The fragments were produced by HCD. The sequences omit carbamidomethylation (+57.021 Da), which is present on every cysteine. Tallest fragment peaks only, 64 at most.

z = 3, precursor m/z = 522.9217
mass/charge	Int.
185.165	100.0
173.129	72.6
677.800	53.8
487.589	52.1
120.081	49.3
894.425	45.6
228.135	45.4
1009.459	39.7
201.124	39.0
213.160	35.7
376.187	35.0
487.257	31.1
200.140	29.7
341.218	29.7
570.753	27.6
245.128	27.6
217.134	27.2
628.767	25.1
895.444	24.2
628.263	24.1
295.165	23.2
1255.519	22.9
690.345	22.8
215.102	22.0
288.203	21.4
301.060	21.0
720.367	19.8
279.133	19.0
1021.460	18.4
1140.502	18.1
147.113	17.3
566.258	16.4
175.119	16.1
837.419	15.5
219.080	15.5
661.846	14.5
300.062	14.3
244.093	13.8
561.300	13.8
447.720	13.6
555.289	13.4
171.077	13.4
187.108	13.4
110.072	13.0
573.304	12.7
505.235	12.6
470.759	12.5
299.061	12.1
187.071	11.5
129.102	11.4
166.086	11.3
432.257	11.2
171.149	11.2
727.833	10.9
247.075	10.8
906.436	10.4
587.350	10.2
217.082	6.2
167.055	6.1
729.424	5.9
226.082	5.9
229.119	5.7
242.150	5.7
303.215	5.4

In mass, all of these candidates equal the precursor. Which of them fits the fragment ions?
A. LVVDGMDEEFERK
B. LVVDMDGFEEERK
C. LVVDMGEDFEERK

Answer: B (LVVDMDGFEEERK).

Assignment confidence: 99%
Peak assignments:
- 120.081: imm F
- 129.102: y1-H2O
- 147.113: y1
- 185.165: a2
- 213.160: b2
- 303.215: y2
- 432.257: y3
- 447.720: y7^2
- 505.235: y8^2
- 561.300: y4
- 570.753: y9^2
- 628.263: y10^2
- 628.767: y10^2+i
- 677.800: y11^2
- 690.345: y5
- 837.419: y6
- 894.425: y7
- 1009.459: y8
- 1140.502: y9
- 1255.519: y10